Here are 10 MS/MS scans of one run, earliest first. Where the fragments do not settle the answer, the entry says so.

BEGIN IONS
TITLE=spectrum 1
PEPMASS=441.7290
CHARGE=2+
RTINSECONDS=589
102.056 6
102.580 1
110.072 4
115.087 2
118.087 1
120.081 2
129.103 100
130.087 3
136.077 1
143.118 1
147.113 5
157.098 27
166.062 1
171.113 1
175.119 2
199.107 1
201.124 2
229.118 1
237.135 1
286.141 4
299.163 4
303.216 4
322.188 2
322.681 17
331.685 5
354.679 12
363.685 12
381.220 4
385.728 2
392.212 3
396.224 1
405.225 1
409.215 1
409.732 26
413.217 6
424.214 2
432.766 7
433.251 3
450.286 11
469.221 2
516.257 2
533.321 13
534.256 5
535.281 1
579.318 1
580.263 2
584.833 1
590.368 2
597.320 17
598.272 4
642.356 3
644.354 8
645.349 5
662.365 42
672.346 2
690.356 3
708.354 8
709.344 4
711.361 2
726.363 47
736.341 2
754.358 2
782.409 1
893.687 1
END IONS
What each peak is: y1 at 147.113, y2 at 303.216, y3 at 450.286, y4 at 597.320, y4(2+) at 299.163, y5 at 726.363, y5(2+) at 363.685, y6(2+) at 413.217, b2 at 157.098, b3 at 286.141, b6 at 736.341, y1-17 at 130.087, y4-64 at 533.321, y5-64 at 662.365, y5-18 at 708.354, y5-17 at 709.344, y5-64(2+) at 331.685, y5-18(2+) at 354.679, y6-64(2+) at 381.220, b6-64 at 672.346, a2 at 129.103, precursor-64(2+) at 409.732, internal-VE-28 at 201.124, internal-VE at 229.118, E immonium at 102.056, F immonium at 120.081
Assignment: GVEM[+15.9949]FRK (0.99)
Explained intensity: 78%
Bonds covered: 6 of 6
Measured neutral mass: 881.443 Da
Termini: one end was not made by the enzyme
Stretches of unproven order: none

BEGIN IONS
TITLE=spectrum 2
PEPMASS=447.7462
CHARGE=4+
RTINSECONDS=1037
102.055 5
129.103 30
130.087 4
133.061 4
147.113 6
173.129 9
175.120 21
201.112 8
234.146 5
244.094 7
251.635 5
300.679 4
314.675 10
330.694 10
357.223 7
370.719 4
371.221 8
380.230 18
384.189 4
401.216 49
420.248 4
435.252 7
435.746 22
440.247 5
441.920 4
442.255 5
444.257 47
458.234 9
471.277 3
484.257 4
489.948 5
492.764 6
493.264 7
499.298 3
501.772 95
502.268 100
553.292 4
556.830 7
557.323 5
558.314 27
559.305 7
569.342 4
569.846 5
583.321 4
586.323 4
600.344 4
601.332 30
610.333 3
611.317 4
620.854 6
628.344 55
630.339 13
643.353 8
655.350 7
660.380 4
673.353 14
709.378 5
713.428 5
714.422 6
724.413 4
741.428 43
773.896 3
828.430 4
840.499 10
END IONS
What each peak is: y1 at 175.120, y3 at 401.216, y3(2+) at 201.112, y4 at 502.268, y4(2+) at 251.635, y5 at 601.332, y6 at 714.422, y9(2+) at 556.830, y10(2+) at 620.854, b11(2+) at 643.353, y3-17 at 384.189, y4-18 at 484.257, y5-18 at 583.321, internal-TQRL at 499.298, E immonium at 102.055
Assignment: MADKTQRLEIVTPER via the M+1 peak (0.99)
Explained intensity: 31%
Bonds covered: 7 of 14
From protein: ATP synthase epsilon chain (atpC, A0A6N7IT90)
Measured neutral mass: 1786.956 Da (M+1 peak)
Stretches of unproven order: M1-T5, R7-E9, P13-E14

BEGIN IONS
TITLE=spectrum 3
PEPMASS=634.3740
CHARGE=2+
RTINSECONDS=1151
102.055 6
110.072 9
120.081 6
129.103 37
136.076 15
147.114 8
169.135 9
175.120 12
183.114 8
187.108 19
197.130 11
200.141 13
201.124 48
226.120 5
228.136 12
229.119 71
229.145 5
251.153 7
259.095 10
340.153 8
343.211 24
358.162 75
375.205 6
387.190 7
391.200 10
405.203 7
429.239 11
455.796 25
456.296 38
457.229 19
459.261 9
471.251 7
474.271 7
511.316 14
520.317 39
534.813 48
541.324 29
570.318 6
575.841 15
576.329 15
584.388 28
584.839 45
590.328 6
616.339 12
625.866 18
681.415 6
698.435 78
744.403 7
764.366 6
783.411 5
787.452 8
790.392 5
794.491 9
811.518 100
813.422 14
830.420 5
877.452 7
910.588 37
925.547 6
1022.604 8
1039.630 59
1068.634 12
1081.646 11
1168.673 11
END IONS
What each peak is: y2 at 187.108, y3 at 343.211, y4 at 456.296, y5 at 584.388, y6 at 698.435, y7 at 811.518, y8 at 910.588, y8(2+) at 455.796, y9 at 1039.630, y9(2+) at 520.317, y10 at 1168.673, y10(2+) at 584.839, b2 at 229.119, b3 at 358.162, b4 at 457.229, b5 at 570.318, b8 at 925.547, b9 at 1081.646, b9(2+) at 541.324, y6-17 at 681.415, y7-17 at 794.491, y9-17 at 1022.604, y9-18(2+) at 511.316, y10-18(2+) at 575.841, y10-17(2+) at 576.329, b3-18 at 340.153, a2 at 201.124, a4 at 429.239, precursor-17(2+) at 625.866, internal-LN-28 at 200.141, internal-LN at 228.136, internal-EE at 259.095, E immonium at 102.055
Assignment: VEEVLNKIRPA (0.99)
Explained intensity: 74%
Bonds covered: 9 of 10
From protein: NifU-like domain-containing protein (SAMN02745219_02344, A0A1M6IIW1)
Measured neutral mass: 1266.733 Da
Termini: one end was not made by the enzyme
Stretches of unproven order: P10-A11

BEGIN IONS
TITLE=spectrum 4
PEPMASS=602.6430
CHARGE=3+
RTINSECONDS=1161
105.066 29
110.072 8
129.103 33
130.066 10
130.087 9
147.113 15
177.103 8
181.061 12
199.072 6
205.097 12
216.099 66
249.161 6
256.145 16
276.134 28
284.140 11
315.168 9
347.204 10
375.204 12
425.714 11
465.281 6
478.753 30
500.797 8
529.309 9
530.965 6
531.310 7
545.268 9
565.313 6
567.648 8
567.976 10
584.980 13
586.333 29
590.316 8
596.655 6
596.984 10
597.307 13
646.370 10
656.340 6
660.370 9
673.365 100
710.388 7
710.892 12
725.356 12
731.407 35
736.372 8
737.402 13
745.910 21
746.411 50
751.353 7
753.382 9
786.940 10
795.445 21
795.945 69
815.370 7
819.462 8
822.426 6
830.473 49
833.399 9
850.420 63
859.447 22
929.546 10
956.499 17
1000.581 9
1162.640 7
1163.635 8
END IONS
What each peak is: y1 at 147.113, y4 at 529.309, y5 at 586.333, y6 at 673.365, y7 at 859.447, y8 at 956.499, y8(2+) at 478.753, y13(2+) at 725.356, b6 at 565.313, b8 at 736.372, b9 at 850.420, b9(2+) at 425.714, y1-17 at 130.087, y6-17 at 656.340, b9-17 at 833.399, a2 at 129.103, a9 at 822.426, H immonium at 110.072
Assignment: VGSLHANGNPWSGPREK (0.99)
Explained intensity: 36%
Bonds covered: 9 of 16
Measured neutral mass: 1804.907 Da
Termini: one end was not made by the enzyme
Stretches of unproven order: V1-L4, H5-A6, N7-G8, P14-E16

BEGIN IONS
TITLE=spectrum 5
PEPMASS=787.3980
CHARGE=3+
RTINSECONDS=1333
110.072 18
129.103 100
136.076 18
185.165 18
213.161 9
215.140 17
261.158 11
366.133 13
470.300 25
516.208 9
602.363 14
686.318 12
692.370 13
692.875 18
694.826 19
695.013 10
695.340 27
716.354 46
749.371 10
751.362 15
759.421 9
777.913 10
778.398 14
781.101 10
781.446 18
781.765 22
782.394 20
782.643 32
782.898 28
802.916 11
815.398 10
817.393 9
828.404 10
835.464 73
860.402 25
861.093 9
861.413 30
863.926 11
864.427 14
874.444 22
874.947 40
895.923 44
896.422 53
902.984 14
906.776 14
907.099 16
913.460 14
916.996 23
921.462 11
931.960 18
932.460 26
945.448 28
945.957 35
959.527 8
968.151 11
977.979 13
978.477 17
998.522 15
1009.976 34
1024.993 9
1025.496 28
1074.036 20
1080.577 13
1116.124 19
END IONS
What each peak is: y3 at 261.158, y16(2+) at 694.826, y17(2+) at 751.362, y19(2+) at 860.402, y20(2+) at 895.923, y21(2+) at 945.448, y22(2+) at 1009.976, y23(2+) at 1074.036, y23(3+) at 716.354, y24(3+) at 749.371, b2 at 213.161, b4 at 470.300, y1-18 at 129.103, y16-17(2+) at 686.318, y19-64(2+) at 828.404, y20-64(2+) at 863.926, y21-64(2+) at 913.460, y22-64(2+) at 977.979, a2 at 185.165, y20-64(2+) iso1 at 864.427, y20(2+) iso1 at 896.422, y21(2+) iso1 at 945.957, y22-64(2+) iso1 at 978.477
Assignment: LVKEVASMLGGGGGGRPDM[+15.9949]AQAGGK via the M+1 peak (0.85)
Explained intensity: 44%
Bonds covered: 9 of 24
From protein: Alanine--tRNA ligase (alaS, A0A1M6ID53)
Measured neutral mass: 2359.172 Da (M+1 peak)
Stretches of unproven order: S7-M8, G10-A22, G23-K25

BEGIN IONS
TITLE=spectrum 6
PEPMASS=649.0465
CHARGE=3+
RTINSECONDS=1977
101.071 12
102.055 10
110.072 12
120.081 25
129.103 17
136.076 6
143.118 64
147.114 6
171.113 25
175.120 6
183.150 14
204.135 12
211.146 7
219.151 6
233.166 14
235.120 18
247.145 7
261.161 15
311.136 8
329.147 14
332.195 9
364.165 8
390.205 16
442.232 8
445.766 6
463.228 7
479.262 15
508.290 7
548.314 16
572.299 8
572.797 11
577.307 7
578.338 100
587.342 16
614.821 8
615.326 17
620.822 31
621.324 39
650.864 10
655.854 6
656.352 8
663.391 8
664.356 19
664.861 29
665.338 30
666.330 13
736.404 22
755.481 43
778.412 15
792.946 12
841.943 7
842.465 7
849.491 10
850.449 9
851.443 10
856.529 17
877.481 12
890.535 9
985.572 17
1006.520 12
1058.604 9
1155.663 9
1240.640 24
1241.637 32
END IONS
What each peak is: y1 at 175.120, y15(2+) at 736.404, y16(2+) at 792.946, y17(2+) at 849.491, b2 at 247.145, a2 at 219.151, E immonium at 102.055, F immonium at 120.081
Assignment: FVIIGNSAAGVAAVETLRR via the M+1 peak (0.90)
Explained intensity: 10%
Bonds covered: 4 of 18
From protein: Pyridine nucleotide-disulphide oxidoreductase (SAMN02745219_00174, A0A1M6AKN4)
Measured neutral mass: 1944.118 Da (M+1 peak)
Stretches of unproven order: F1-V2, G5-R18

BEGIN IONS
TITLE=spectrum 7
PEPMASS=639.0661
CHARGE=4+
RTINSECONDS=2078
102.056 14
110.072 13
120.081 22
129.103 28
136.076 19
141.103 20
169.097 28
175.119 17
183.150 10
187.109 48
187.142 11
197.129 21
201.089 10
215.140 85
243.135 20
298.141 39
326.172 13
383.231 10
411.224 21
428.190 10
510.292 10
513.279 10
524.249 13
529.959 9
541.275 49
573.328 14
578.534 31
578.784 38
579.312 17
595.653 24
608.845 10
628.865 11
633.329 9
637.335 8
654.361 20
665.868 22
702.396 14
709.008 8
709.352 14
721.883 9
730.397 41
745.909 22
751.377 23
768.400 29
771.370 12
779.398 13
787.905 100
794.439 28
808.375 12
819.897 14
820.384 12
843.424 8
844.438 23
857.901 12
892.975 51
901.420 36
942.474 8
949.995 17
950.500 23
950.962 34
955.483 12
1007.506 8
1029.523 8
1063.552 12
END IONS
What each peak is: y2 at 187.109, y9 at 1029.523, y11(2+) at 633.329, y15(2+) at 901.420, y16(2+) at 950.962, y17(2+) at 1007.506, y20(4+) at 578.534, b2 at 243.135, b4 at 411.224, y2-18 at 169.097, a1 at 102.056, a2 at 215.140, a4 at 383.231, internal-PAE at 298.141, internal-PAEIV at 510.292, H immonium at 110.072, F immonium at 120.081, Y immonium at 136.076, y20(4+) iso1 at 578.784
Assignment: EIPAEIVYEDEHVMAFKDIHPA (0.90)
Explained intensity: 36%
Bonds covered: 8 of 21
From protein: Histidine triad (HIT) family protein (SAMN02745219_00078, A0A1M6AAM8)
Measured neutral mass: 2552.235 Da
Termini: one end was not made by the enzyme
Stretches of unproven order: E1-I2, P3-A4, Y8-E11, H12-V13, M14-H20, P21-A22

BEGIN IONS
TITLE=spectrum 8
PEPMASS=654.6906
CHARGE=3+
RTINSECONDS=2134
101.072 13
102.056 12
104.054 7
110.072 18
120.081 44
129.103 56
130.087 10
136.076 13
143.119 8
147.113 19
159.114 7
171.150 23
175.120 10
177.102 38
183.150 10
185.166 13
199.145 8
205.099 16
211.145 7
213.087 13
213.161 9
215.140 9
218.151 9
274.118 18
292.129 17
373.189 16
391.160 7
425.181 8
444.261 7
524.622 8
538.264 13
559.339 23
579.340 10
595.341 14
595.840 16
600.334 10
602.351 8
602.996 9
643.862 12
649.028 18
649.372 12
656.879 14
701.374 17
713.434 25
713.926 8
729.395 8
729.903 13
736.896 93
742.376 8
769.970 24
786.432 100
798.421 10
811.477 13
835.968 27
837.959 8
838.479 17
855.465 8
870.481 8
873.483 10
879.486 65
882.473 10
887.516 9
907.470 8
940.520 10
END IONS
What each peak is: y1 at 175.120, y10(2+) at 579.340, y11(2+) at 643.862, y12(2+) at 701.374, y13(2+) at 736.896, y14(2+) at 786.432, y15(2+) at 835.968, y16(2+) at 879.486, b2 at 205.099, b3 at 292.129, y16-18(2+) at 870.481, b3-18 at 274.118, b4-18 at 373.189, a2 at 177.102, internal-VV-28 at 171.150, internal-VV at 199.145, Q immonium at 101.072, E immonium at 102.056, F immonium at 120.081
Assignment: GFSVVAN[+0.9840]EVRKLAEQSAR (0.90)
Explained intensity: 49%
Bonds covered: 8 of 17
From protein: Methyl-accepting chemotaxis protein (SAMN02745219_00141, A0A1M6AH07)
Measured neutral mass: 1961.050 Da
Stretches of unproven order: G1-F2, V9-A17

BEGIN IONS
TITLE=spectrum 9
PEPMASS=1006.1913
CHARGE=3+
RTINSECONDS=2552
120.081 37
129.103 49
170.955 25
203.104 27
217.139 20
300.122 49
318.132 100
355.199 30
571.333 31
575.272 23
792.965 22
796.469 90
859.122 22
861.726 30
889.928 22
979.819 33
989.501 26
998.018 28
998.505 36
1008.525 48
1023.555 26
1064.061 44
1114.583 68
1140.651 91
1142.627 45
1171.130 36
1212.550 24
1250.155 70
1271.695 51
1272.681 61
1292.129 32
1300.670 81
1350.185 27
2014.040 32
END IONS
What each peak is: no assignments
Assignment: unassigned
Measured neutral mass: 3015.552 Da

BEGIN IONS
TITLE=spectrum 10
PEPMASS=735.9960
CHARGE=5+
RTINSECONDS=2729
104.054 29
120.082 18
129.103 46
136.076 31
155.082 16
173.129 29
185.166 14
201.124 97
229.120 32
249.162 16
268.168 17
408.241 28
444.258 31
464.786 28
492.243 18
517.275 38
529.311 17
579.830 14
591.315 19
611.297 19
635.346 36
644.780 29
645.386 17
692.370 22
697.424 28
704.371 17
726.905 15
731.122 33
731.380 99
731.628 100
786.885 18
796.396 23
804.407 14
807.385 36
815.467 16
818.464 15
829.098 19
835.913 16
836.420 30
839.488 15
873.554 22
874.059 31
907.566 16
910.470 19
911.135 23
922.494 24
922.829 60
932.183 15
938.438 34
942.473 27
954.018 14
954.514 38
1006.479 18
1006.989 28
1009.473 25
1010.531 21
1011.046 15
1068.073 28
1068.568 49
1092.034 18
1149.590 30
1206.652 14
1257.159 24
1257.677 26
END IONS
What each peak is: y14(2+) at 839.488, y16(2+) at 954.514, y17(2+) at 1011.046, y18(2+) at 1068.568, y20(2+) at 1206.652, y21(2+) at 1257.159, y24(3+) at 922.829, y31(3+) at 1149.590, b2 at 229.120, b6 at 611.297, b8 at 796.396, y1-18 at 129.103, a2 at 201.124, internal-PAV at 268.168, Y immonium at 136.076
Assignment: DIDPAVGQLPGVTLYDIDDLQQVVDHN[+0.9840]LAQRKK via the M+1 peak (0.50); or DIDPAVGQLPGVTLYDIDDLQQ[+0.9840]VVDHNLAQRKK via the M+1 peak (0.15); or DIDPAVGQLPGVTLYDIDDLQ[+0.9840]QVVDHNLAQRKK via the M+1 peak (0.10); or DIDPAVGQLPGVTLYDIDDLQQVVDHNLAQ[+0.9840]RKK via the M+1 peak (0.10)
From protein: Glutamyl-tRNA reductase (hemA, A0A1M6L6Y1)
Measured neutral mass: 3674.944 Da (M+1 peak)

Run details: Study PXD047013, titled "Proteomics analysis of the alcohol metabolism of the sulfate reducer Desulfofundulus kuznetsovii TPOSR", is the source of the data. The origin of the sample is Desulfofundulus sp. TPOSR. Sample conditions: strain: TPOSR (DSM 110707); genome: GCF_011393055.1; material: cells; treatment: lactate (20 mM) as electron donor; time: mid-exponential phase. The proteins underwent trypsin digestion. For these measurements the instrument was Orbitrap Exploris 480 and fragmentation was done by HCD.